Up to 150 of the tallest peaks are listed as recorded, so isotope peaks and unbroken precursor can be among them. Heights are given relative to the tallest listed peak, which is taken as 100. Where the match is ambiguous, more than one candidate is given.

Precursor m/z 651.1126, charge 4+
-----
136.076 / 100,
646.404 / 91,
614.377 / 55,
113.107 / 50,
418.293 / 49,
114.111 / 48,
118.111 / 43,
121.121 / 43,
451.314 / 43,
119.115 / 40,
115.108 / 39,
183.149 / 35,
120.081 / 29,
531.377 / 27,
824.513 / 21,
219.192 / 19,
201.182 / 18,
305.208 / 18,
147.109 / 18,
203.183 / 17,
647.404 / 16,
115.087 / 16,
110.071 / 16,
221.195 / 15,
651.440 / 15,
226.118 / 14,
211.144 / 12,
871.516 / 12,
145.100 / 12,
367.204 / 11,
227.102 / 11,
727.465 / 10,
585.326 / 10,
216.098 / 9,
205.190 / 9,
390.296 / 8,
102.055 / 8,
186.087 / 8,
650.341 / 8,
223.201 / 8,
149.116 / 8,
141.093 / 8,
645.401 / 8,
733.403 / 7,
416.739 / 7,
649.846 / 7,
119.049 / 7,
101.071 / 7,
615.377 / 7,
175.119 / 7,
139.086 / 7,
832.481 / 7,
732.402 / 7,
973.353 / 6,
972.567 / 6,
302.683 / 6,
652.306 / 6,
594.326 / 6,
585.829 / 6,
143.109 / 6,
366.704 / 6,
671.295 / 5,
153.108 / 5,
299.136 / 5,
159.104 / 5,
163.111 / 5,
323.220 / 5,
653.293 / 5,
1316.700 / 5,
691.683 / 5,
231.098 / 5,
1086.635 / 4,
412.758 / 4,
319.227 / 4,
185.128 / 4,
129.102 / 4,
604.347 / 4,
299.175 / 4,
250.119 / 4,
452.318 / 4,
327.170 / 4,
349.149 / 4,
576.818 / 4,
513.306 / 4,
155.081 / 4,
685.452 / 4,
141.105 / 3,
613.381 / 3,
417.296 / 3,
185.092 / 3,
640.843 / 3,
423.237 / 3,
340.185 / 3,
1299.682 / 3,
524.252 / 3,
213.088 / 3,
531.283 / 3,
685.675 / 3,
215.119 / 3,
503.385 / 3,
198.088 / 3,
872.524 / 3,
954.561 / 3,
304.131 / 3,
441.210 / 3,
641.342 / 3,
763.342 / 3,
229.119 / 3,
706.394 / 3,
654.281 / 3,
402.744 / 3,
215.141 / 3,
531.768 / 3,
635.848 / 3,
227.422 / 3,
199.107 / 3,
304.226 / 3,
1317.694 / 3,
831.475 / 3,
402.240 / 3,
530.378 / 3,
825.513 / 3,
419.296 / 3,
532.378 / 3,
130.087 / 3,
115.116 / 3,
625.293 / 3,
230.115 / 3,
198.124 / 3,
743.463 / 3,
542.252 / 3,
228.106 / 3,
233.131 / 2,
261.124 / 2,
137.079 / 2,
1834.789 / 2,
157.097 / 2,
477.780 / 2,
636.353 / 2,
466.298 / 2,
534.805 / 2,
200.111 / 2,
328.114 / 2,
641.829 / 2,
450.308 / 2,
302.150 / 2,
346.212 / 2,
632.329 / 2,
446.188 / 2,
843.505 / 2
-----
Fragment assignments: 451.31 y1 +K(itraq8) | 614.38 y2 +Y | 727.47 y3 +I | 824.51 y4 +P | 412.76 y4(2+) | 418.29 b1 +(itraq8)-L | 531.38 b2 +L | 646.40 b3 +D | 743.46 b4 +P | 871.52 b5 +Q | 972.57 b6 +T | 1316.70 b9 +NTE | 299.18 y2-NH3(2+) | 954.56 b6-H2O | 1299.68 b9-NH3 | 390.30 a1 | 503.39 a2 | 183.15 int. PI-CO | 185.09 int. DP-CO | 185.13 int. IA | 186.09 int. AN | 198.12 int. PQ-CO | 211.14 int. PI | 213.09 int. DP | 216.10 int. TN | 226.12 int. PQ | 229.12 int. LD | 231.10 int. TE | 261.12 int. YP | 349.15 int. ANY | 446.19 int. TNTE | 542.25 int. PQTNT | 671.30 int. PQTNTE | 101.07 imm Q | 102.06 imm E | 136.08 imm Y | 305.21 whole tag | 113.11 tag reporter | 114.11 tag reporter | 115.11 tag reporter | 115.12 tag reporter | 118.11 tag reporter | 119.12 tag reporter | 121.12 tag reporter | 137.08 imm Y isotope | 419.30 b1 isotope | 452.32 y1 isotope | 532.38 b2 isotope | 615.38 y2 isotope | 647.40 b3 isotope | 825.51 y4 isotope | 872.52 b5 isotope | 1317.69 b9 isotope
Proposed peptide: (itraq8)-LLDPQTNTEIANYPIYK(itraq8)
Conf.: 0.99
Runners-up: -
Mods: an iTRAQ 8-plex tag on the N-terminus and an iTRAQ 8-plex tag on K17; Molecular formula: C105[13C]14H189N27[15N]2O35; Calculated mass: 2600.4311 Da; Neutral mass: 2600.421 Da; Residues the ladder does not order: N7-E9, I10-Y13

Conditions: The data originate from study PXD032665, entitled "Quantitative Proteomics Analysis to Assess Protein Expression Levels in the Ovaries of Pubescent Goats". Source organism: Capra hircus. The sample: strain: Anhui white goat; material: ovary; itraq mix: prepubertal and pubertal ovaries. The enzyme used for digestion was trypsin. MS used: Q Exactive HF.